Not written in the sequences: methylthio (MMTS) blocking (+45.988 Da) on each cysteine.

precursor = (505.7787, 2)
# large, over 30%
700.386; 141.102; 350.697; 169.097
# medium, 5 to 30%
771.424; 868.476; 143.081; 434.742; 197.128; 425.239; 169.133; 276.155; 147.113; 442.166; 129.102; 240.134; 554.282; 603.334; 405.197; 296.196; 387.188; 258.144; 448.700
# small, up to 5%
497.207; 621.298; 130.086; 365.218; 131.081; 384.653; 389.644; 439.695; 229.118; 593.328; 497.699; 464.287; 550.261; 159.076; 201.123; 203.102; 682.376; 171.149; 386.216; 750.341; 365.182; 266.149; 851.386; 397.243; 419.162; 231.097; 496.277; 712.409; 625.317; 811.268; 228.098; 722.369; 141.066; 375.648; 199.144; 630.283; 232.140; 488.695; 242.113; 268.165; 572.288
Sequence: AAPAPVVEEK
How sure: 99%
Modifications: none
Formula: C45H75N11O15
Calculated mass: 1009.5444 Da
Error: -1.5 ppm
Explained intensity: 85%
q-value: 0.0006
Taxon: Marchantia polymorpha
Precursor neutral mass: 1009.543 Da
Order not fixed by the main ion series: none
Fragment annotation:
ion	m/z
y(6)+	700.386
int AP-CO	141.102
y(6)++	350.697
int AP	169.097
y(7)+	771.424
y(8)+	868.476
b(2)+	143.081
y(8)++	434.742
int PV	197.128
int PVVE	425.239
int PV-CO	169.133
y(2)+	276.155
y(1)+	147.113
y(1)-H2O+	129.102
b(3)+	240.134
int PVVEE	554.282
y(5)+	603.334
y(3)+	405.197
int PVV	296.196
y(3)-H2O+	387.188
y(2)-H2O+	258.144
y(1)-NH3+	130.086
int PAPV	365.218
int VE	229.118
int PAPVVE	593.328
int PAPVV	464.287
int VE-CO	201.123
y(6)-H2O+	682.376
int VV-CO	171.149
y(7)++	386.216
int PAP	266.149
int VV	199.144
int APV	268.165

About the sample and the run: Derived from Marchantia polymorpha. Enzyme: trypsin. The instrument in this experiment was Orbitrap Exploris 480; ions were fragmented by HCD.